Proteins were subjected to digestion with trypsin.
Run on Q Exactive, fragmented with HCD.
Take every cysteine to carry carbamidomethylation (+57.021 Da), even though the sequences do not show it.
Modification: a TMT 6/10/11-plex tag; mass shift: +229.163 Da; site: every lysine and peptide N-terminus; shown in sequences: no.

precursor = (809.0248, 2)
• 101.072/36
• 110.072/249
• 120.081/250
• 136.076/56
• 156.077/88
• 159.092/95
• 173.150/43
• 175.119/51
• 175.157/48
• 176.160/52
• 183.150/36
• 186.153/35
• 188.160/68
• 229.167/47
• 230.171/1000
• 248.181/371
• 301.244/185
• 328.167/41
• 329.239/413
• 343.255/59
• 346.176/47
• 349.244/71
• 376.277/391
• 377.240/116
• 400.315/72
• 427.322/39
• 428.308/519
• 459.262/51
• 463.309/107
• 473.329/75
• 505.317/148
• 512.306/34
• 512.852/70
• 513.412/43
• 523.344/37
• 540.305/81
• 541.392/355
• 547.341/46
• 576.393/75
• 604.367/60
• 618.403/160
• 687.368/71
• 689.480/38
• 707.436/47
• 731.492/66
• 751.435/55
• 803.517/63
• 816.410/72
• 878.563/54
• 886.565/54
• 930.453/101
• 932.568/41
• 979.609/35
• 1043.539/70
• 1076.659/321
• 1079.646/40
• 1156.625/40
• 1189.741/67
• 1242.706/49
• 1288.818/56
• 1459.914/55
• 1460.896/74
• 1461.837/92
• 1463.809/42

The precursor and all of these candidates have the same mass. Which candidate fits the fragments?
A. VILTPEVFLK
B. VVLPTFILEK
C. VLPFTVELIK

Option B, VVLPTFILEK.

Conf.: secure, 99%
Fragment annotation:
ion	m/z
Imm-F	120.081
cleaved tag	230.171
a1	301.244
int(PTF-18)	328.167
b1	329.239
int(PTF)	346.176
y1	376.277
a2	400.315
b2	428.308
int(LPTF)	459.262
y2	505.317
b3	541.392
y3	618.403
y4	731.492
y5	878.563
b6	886.565
y6	979.609
y7	1076.659
y8	1189.741
y9	1288.818
Likely co-fragmented peptide: FYFENLLSK (2+, m/z 809.97): y2 463.309, b2 540.305, y3 576.393, b3 687.368, y4 689.480, y5 803.517, b4 816.410, b5 930.453, y6 932.568, b6 1043.539, b7 1156.625